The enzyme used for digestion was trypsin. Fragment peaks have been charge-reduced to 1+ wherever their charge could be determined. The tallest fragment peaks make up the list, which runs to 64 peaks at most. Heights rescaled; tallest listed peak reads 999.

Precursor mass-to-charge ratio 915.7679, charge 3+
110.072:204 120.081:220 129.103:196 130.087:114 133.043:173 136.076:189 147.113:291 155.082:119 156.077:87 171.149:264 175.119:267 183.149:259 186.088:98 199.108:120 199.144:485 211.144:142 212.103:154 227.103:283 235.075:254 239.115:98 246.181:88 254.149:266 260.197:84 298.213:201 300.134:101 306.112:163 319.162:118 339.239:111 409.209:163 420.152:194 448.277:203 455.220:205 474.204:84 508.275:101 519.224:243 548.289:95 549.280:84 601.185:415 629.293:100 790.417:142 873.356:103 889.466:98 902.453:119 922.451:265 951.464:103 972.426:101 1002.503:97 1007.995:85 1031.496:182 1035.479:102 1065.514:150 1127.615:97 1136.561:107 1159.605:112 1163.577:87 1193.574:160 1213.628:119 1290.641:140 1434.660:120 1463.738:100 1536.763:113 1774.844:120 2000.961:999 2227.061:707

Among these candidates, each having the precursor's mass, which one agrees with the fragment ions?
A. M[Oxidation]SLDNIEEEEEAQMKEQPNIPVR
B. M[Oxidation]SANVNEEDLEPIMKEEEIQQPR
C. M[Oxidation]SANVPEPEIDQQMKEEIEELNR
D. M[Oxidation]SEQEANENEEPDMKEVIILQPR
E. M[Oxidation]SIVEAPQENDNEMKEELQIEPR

Candidate C.

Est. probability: 90%
Fragment matches:
  175.12 y1
  902.45 y7
  1031.50 y8
  1159.61 y9
  1290.64 y10
  1774.84 y14
  2000.96 y16
  1065.51 y17^2+
  2227.06 y18
  1163.58 y19^2+
  235.08 b2
  306.11 b3
  420.15 b4
  519.22 b5